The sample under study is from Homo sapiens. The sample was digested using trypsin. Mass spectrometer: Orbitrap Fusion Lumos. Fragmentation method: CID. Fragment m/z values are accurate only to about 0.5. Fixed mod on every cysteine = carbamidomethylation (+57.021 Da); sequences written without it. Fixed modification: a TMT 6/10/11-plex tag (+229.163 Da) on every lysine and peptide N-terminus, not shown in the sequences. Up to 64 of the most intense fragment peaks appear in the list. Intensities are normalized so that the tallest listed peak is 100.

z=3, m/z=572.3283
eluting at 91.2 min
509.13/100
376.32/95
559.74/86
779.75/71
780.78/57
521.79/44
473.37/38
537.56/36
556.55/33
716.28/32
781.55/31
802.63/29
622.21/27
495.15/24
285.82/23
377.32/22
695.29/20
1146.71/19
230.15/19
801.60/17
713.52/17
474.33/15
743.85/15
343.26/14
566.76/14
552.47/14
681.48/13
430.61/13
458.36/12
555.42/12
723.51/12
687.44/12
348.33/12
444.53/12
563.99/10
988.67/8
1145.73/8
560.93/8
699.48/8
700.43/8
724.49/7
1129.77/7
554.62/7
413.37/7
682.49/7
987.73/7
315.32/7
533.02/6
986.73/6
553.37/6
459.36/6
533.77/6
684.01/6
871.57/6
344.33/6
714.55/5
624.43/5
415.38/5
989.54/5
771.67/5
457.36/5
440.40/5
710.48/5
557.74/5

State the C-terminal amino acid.
The residue is lysine (K).

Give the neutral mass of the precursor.
Result 1713.963 Da; calc: (m/z − 1.00728) × 3.

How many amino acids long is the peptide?
Length: 10 residues.

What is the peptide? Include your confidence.
ARPWFEEPPK (almost certain, 99%)

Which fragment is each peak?
285.82 (y(3)^2); 376.32 (y(1)); 377.32 (y(1) M+1); 440.40 (b(2)-NH3); 444.53 (b(5)^2); 457.36 (b(2)); 473.37 (y(2)); 474.33 (y(2) M+1); 509.13 (b(6)^2); 552.47 (y(3)-H2O); 622.21 (b(8)^2); 681.48 (y(4)-H2O); 699.48 (y(4)); 723.51 (b(4)-NH3); 1145.73 (b(7))

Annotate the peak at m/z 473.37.
At m/z 473.37 the ion is y(2), which denotes the last 2 residues (PK), charge 1+.

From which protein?
PAS domain-containing serine/threonine-protein kinase (PASK, Q96RG2), residues 972 to 981.

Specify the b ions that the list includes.
b2, b5, b6, b7 and b8.

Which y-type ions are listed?
y1, y2, y3 and y4.